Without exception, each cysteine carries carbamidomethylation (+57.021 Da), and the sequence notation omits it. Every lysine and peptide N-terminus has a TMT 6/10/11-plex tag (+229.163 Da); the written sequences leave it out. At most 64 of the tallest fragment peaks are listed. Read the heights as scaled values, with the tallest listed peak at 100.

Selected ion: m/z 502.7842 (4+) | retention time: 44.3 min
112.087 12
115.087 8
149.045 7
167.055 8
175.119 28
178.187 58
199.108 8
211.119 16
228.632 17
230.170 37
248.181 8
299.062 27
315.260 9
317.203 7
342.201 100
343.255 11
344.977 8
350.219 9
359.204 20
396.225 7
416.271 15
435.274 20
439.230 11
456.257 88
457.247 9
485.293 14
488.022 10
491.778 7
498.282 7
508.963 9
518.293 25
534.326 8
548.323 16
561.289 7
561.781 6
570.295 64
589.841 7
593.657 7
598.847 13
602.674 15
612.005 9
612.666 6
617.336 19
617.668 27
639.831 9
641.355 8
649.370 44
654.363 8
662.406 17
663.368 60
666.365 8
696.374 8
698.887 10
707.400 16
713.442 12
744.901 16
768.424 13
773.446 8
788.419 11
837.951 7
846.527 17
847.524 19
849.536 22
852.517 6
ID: SVSPLRPETEARPPSR, probability 99%
Modified residues: only the fixed ones; Chemical formula: C83[13C]4H147N26[15N]O27; Mass error: +0.6 ppm; Bonds covered: 11 of 15; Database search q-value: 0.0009; Organism: Homo sapiens
Peak labels:
immonium R-NH3: 112.087
y1: 175.119
y4++: 228.632
whole tag: 230.170
b1: 317.203
y6++: 342.201
y3: 359.204
b2: 416.271
b6++: 435.274
y4-NH3: 439.230
y4: 456.257
y8++: 457.247
b3-H2O: 485.293
p-H2O++++: 498.282
b12+++: 518.293
b8++: 548.323
y10-H2O++: 561.289
y10-NH3++: 561.781
y10++: 570.295
b9-H2O++: 589.841
b9++: 598.847
b15+++: 612.005
y11-NH3++: 639.831
b10-H2O++: 654.363
b10++: 663.368
y6-NH3: 666.365
y12-NH3++: 696.374
b11++: 698.887
b5: 713.442
y13-NH3++: 744.901
b12-NH3++: 768.424
y14-NH3++: 788.419
y15-NH3++: 837.951
b6-NH3: 852.517

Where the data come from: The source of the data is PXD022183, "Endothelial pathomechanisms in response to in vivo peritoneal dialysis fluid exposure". Organism of origin: Homo sapiens. The study examines how exposure to conventional glucose-based peritoneal dialysis fluid changes the proteome of peritoneal vascular endothelium. Omental arterioles were micro-dissected from biopsies of children on peritoneal dialysis and of age-matched controls with normal renal function, then compared by TMT multiplexed proteomics; a parallel in vitro endothelial cell model tested dialysis fluid with and without alanyl-glutamine. Proteins were cut into peptides with trypsin. Instrument: Q Exactive (fragmentation by HCD).